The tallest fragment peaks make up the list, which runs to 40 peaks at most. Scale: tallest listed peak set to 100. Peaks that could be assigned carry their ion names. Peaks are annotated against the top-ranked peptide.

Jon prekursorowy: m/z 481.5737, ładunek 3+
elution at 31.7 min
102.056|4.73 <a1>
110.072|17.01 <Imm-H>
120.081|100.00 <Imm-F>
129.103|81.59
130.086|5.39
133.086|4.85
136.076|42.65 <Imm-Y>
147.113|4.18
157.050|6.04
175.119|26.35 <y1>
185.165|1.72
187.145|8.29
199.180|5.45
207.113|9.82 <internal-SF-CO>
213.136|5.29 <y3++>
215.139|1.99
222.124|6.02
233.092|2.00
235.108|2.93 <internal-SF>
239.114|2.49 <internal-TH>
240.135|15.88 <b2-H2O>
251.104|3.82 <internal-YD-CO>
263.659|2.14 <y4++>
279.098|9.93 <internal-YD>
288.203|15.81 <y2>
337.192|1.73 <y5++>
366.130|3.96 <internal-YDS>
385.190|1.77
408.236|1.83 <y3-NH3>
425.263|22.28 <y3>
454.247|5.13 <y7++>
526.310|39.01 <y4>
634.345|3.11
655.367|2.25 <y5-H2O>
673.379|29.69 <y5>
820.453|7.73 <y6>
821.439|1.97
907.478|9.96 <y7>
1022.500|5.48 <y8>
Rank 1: EKYDSFFTHLR
How sure: secure
Calculated monoisotopic mass: 1441.6990 Da
Precursor error: +0.2 ppm

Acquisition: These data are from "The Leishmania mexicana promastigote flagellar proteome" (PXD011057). Derived from Leishmania mexicana MHOM/GT/2001/U1103. Recorded for this sample: run type: fraction series; time: promastigote stage; material: deflagellated cell bodies; extract: detergent-soluble (1% octylglucoside supernatant); fraction: gel slice 3. Digest: trypsin. The instrument was Q Exactive.